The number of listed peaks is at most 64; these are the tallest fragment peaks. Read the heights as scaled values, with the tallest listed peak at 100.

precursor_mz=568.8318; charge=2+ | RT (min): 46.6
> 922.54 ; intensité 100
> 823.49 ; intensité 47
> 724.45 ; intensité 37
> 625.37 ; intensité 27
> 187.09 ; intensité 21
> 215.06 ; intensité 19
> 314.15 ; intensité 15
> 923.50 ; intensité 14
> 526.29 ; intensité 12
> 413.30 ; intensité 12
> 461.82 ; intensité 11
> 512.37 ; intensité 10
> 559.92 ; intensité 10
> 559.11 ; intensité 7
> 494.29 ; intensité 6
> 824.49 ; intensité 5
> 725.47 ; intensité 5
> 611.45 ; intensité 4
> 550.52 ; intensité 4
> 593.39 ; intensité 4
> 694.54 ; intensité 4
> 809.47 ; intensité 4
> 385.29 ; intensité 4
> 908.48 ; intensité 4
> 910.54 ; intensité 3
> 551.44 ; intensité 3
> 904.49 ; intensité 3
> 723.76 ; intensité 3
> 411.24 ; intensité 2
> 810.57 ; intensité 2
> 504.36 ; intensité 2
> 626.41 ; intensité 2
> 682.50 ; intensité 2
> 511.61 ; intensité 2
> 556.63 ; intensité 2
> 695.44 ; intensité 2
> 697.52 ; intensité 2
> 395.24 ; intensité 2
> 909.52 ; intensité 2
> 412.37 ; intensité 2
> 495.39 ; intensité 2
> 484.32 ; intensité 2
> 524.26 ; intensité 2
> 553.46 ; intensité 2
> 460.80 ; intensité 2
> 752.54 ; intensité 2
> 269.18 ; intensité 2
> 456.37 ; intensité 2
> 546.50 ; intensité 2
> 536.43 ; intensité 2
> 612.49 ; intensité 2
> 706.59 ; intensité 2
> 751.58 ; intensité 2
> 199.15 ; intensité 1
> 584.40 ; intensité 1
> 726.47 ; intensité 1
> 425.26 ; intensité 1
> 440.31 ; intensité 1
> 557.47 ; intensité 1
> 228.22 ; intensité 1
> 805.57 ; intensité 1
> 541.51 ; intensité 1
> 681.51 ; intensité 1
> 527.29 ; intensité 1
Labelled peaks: 411.24 = y3; 526.29 = y4; 625.37 = y5; 724.45 = y6; 823.49 = y7; 922.54 = y8; 461.82 = y8++; 215.06 = b2; 314.15 = b3; 413.30 = b4; 512.37 = b5; 611.45 = b6; 904.49 = y8-H2O; 395.24 = b4-H2O; 494.29 = b5-H2O; 593.39 = b6-H2O; 809.47 = b8-H2O; 187.09 = a2; 385.29 = a4; 559.92 = prec-H2O++; 495.39 = b5-H2O 13C; 527.29 = y4 13C; 612.49 = b6 13C; 626.41 = y5 13C; 725.47 = y6 13C; 810.57 = b8-H2O 13C; 824.49 = y7 13C; 923.50 = y8 13C
Best hit: TIVVVVDTYK
Conf.: 0.99
Alternatives: nothing close
Modified residues: none; Molecular formula: C53H89N11O16; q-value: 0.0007; Order not fixed by the main ion series: T1-I2, T8-K10

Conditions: Protein cleavage by trypsin. For these measurements the instrument was LTQ Orbitrap Velos and fragmentation was done by CID. Fragments were measured at unit resolution, so match them within 0.5 m/z.